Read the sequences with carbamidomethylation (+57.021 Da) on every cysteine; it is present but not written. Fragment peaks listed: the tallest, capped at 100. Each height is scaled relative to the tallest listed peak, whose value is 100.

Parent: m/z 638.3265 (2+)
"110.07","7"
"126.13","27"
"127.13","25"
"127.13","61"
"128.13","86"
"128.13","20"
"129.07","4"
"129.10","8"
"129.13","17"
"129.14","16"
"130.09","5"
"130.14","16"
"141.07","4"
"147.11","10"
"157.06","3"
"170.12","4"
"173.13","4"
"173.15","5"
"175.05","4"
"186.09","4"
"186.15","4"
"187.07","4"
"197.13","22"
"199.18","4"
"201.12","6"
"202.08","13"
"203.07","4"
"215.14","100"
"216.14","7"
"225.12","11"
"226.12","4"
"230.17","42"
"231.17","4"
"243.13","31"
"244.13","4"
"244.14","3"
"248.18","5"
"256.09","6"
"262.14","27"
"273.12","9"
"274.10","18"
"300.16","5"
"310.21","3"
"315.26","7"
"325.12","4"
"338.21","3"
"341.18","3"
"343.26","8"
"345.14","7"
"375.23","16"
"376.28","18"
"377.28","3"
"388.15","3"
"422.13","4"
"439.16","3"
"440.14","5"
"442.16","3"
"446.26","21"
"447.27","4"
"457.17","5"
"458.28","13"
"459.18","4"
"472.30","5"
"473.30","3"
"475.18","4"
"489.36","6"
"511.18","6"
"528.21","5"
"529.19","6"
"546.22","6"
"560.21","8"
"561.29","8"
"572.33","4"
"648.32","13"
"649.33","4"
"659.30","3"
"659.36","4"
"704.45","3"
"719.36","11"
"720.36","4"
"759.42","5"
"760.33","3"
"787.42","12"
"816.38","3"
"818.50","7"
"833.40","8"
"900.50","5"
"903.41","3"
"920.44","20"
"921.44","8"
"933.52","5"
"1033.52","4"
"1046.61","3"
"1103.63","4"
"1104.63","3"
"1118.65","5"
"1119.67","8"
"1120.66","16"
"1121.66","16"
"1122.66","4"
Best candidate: no reliable match
Neutral mass: 1274.638 Da

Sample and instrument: In terms of species, the sample is from Mus musculus. Conditions of this sample: strain: C57BL/6J; material: pancreatic islets. Low-resolution MS/MS; allow 0.5 m/z on fragment masses.